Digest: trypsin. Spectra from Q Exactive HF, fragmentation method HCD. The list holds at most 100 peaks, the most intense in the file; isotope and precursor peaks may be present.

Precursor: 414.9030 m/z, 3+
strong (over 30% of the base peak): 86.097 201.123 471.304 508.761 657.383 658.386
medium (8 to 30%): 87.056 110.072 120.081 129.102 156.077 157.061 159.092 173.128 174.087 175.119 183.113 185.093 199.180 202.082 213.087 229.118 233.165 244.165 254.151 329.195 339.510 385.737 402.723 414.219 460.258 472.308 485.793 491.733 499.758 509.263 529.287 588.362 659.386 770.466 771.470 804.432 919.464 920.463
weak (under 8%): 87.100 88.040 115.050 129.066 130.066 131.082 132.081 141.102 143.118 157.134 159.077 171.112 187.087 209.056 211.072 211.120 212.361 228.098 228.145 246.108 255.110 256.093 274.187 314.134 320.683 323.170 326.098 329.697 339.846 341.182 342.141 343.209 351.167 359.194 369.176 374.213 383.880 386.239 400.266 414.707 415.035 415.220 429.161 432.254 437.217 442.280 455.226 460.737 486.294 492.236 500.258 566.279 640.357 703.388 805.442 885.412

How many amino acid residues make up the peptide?
Peptide length = 11 residues.

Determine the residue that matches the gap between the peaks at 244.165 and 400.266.
Gap of 156.101 observed, consistent with residue mass 156.101 for arginine (R).

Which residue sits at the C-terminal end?
It is lysine (K).

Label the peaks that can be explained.
86.097	immonium L/I
657.383	y5
471.304	y4
201.123	int. SL
658.386	y5 M+1
770.466	y6
159.092	immonium W
87.056	a1
183.113	int. SL-H2O
385.737	y6++
173.128	int. SL-CO
485.793	y8++
129.102	y1-H2O
174.087	a2
329.195	y5++
771.470	y6 M+1
472.308	y4 M+1
244.165	y2
202.082	b2
659.386	y5 M+2
486.294	y8++ M+1
400.266	y3
256.093	b3-NH3
342.141	b4-H2O
228.098	int. SAS-H2O
320.683	y5-NH3++
159.077	int. SA
455.226	b5-H2O
131.082	int. SA-CO
386.239	y6++ M+1
359.194	int. SASL
442.280	y7++
329.697	y5++ M+1
87.100	immonium L/I M+1
640.357	y5-NH3
228.145	int. AR
255.110	b3-H2O
246.108	int. SAS

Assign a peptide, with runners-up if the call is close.
NSASLIWARPK
Estimated confidence: high
Other possibilities: none close
Apparently also in the isolation window: LDPDTDKWVR, charge 3, m/z 415.55; its peaks: y1 175.119, b2 229.118, y2 274.187, y4 588.362, y5 703.388, y6 804.432, y7 919.464